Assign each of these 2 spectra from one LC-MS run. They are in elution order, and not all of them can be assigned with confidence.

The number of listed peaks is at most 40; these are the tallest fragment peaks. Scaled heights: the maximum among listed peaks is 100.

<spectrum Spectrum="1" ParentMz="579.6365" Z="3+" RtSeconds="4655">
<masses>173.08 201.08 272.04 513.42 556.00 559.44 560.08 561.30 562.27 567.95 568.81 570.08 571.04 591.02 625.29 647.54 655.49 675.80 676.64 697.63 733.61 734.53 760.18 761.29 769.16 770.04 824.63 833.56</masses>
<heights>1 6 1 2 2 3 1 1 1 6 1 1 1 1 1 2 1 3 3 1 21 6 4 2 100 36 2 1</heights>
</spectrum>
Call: AEANGLAGVSKLPYSMK picked at isotope +1
Confidence: low
Identified fragments: 201.08 is b2, 675.80 is y13++

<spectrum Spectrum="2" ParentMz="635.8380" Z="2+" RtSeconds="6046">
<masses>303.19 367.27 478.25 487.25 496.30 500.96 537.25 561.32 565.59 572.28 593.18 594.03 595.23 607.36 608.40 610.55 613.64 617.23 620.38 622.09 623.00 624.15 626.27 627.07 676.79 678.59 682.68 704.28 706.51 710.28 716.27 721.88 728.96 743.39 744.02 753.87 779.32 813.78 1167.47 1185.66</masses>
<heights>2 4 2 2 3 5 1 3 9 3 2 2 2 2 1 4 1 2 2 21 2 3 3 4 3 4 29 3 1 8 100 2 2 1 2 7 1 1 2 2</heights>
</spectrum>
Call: ASRPQNVWANK
Confidence: very low
Identified fragments: 627.07 is precursor-H2O++, 626.27 is a6, 617.23 is y5

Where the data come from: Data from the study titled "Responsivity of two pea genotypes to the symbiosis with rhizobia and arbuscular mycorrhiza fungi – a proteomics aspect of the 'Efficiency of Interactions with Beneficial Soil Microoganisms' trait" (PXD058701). The specimen is from Lathyrus oleraceus. The sample: strain: k-3358 (low responsive); material: root; treatment: non-inoculated control; time: 4 weeks growth; medium: non-sterile soil. The proteins were cleaved with trypsin. MS2 spectra: CID, acquired on LTQ Orbitrap. Fragment m/z values are accurate only to about 0.5.